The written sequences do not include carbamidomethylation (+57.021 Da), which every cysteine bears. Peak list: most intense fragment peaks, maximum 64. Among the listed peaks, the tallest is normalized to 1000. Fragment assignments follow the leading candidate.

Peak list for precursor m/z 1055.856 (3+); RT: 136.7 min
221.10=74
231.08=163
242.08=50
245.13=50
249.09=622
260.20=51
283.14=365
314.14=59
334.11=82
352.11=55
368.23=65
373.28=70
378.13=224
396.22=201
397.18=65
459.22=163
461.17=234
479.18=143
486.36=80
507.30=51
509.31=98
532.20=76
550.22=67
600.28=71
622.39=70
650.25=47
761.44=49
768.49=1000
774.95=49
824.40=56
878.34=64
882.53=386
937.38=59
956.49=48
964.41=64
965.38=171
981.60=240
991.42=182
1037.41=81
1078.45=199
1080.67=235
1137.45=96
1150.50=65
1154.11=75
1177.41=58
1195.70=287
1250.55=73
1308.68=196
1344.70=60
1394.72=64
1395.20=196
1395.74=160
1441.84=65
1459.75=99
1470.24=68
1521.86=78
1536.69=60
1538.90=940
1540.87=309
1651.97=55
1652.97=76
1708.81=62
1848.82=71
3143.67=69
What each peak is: y2 260.20, y3 373.28, y4 486.36, y7 768.49, y8 882.53, y9 981.60, y10 1080.67, y11 1195.70, y13 1441.84, y14 1538.90, y15 1651.97, y24++ 1308.68, y26++ 1394.72, b2 249.09, b3 378.13, b4 479.18, b5 550.22, y14-NH3 1521.86, y14-NH3++ 761.44, b2-H2O 231.08, b3-CH4SO 314.14, b4-H2O 461.17, b5-H2O 532.20, a2 221.10, int(PF) 245.13, int(PGQ) 283.14, int(PGQI) 396.22, int(PFVD) 459.22, int(PGQIL) 509.31, int(PGQILL) 622.39, y15 M+1 1652.97
Sequence: M(+15.99)TETASGGNYYADHLPFVDVVNPGQILLK
Match confidence: firm, 99%
Modified residues: oxidation on M1
Molecular formula: C142H217N35O45S
Share of listed intensity explained: 68%
Source protein: Poly [ADP-ribose] polymerase (MEDL_43402, A0A8S3TGB5)
Protein positions: 245-273
Species: Mytilus edulis
Neutral mass: 3164.546 Da

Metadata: Derived from Mytilus edulis. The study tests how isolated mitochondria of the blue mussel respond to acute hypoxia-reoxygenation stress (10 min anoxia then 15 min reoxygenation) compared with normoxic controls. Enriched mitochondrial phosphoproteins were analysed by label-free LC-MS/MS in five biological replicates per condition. Protease for the digest: trypsin. Instrument | Q Exactive.